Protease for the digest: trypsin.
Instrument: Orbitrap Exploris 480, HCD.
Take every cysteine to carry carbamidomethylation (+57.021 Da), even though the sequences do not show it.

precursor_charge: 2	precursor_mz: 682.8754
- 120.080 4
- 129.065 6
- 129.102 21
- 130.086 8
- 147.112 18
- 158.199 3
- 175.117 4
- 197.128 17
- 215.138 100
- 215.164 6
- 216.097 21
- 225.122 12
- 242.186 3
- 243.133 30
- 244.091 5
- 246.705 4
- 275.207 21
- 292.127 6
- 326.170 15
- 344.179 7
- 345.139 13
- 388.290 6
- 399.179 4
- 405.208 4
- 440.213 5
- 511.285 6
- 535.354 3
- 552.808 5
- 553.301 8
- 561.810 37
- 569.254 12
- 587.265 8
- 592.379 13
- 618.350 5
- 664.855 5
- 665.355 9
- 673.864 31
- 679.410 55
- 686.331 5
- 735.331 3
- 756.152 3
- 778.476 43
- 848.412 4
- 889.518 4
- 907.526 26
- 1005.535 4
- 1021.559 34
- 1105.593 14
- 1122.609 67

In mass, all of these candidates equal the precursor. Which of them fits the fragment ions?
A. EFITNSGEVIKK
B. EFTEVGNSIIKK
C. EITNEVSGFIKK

C

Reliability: 99%
Assignments:
120.080: imm F
129.102: y1-H2O
130.086: y1-NH3
147.112: y1
215.138: a2
216.097: internal TN
225.122: b2-H2O
242.186: internal IK
243.133: b2
244.091: internal NE
275.207: y2
292.127: internal SGF
326.170: b3-H2O
344.179: b3
345.139: internal TNE
388.290: y3
440.213: b4-H2O
511.285: y9++
535.354: y4
552.808: y10-H2O++
553.301: y10-NH3++
561.810: y10++
569.254: b5-H2O
587.265: b5
592.379: y5
618.350: y11++
673.864: parent-H2O++
679.410: y6
686.331: b6
778.476: y7
889.518: y8-H2O
907.526: y8
1021.559: y9
1105.593: y10-NH3
1122.609: y10